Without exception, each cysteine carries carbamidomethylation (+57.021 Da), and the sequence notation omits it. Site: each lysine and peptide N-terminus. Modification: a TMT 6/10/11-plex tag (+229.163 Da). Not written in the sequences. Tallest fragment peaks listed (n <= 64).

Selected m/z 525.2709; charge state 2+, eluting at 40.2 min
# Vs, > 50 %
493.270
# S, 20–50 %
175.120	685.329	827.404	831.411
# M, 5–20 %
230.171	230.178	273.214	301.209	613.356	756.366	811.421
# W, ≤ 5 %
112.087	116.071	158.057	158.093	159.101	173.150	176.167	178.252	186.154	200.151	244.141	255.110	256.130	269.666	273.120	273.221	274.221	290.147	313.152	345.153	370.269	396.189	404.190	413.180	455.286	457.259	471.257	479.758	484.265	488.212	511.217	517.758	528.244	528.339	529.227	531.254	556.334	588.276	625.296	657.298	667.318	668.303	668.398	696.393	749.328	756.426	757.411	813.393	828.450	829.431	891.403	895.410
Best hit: APGTGM[+15.9949]DR
Probability: 99%
Elemental formula: C39[13C]4H73N12[15N]O15S
Calculated mass: 1048.5174 Da
Matched intensity: 62%
Backbone bonds with an ion: 6 of 7
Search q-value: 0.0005
From protein: 60 kDa chaperonin (Dhaf_0716, B8FVZ4)
Protein positions: 280-287
Measured neutral mass: 1048.527 Da
Peak annotations: imm R-NH3 at 112.09; y(1)-NH3 at 158.09; y(1) at 175.12; tag ion at 230.17; y(2)-NH3 at 273.12; a(1) at 273.21; y(2) at 290.15; b(1) at 301.21; a(2) at 370.27; b(3) at 455.29; parent-CH4SO^2+ at 493.27; a(4) at 528.34; y(5)-CH4SO at 531.25; b(4) at 556.33; y(6)-CH4SO at 588.28; b(5) at 613.36; y(7)-CH4SO at 685.33; b(6)-CH4SO at 696.39; y(7) at 749.33; b(7)-CH4SO at 811.42

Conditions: The specimen is from Desulfitobacterium hafniense DCB-2. Protease used: trypsin. Mass spectrometer Orbitrap Fusion Lumos, fragmentation HCD.